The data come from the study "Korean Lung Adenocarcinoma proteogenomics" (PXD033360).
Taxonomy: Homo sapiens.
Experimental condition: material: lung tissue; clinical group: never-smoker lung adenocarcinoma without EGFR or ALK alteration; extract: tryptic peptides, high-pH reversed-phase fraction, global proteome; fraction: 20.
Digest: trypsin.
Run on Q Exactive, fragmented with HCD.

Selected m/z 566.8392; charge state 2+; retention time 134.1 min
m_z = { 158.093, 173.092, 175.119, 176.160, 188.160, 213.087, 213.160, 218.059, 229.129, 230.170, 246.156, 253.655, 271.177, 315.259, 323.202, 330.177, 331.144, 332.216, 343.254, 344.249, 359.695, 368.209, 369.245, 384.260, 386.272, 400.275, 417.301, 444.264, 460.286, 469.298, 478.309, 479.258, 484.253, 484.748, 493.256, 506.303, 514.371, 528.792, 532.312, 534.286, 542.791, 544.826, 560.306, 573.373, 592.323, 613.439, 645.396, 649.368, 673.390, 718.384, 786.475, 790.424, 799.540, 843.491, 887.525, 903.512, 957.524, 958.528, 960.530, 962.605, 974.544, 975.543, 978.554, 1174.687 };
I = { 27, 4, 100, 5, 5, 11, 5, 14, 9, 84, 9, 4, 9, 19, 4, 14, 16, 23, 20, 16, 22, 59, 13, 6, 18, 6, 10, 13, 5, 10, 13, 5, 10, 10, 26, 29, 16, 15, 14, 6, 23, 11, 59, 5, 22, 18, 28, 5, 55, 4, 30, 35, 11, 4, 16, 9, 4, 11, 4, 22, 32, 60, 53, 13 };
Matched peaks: y1-NH3 158.09 | y1 175.12 | y2-NH3 229.13 | cleaved tag 230.17 | y2 246.16 | a1 315.26 | y3-NH3 330.18 | internal-GC(+57.02)I 331.14 | b1 343.25 | b2 400.28 | y4 460.29 | a3 532.31 | b3 560.31 | y5 573.37 | a4 645.40 | b4 673.39 | b5 786.48 | y7 790.42 | b6 887.53
Putative peptide: (+229.16)-IGC(+57.02)IITAR
Probability correct: 99%
Other candidates: none
Mods: a TMT 6/10/11-plex tag on the N-terminus and carbamidomethylation on C3
Formula: C46[13C]4H90N13[15N]O13S
Theoretical neutral mass: 1131.6637 Da
Bonds covered: 7 of 7
Order not fixed by the main ion series: none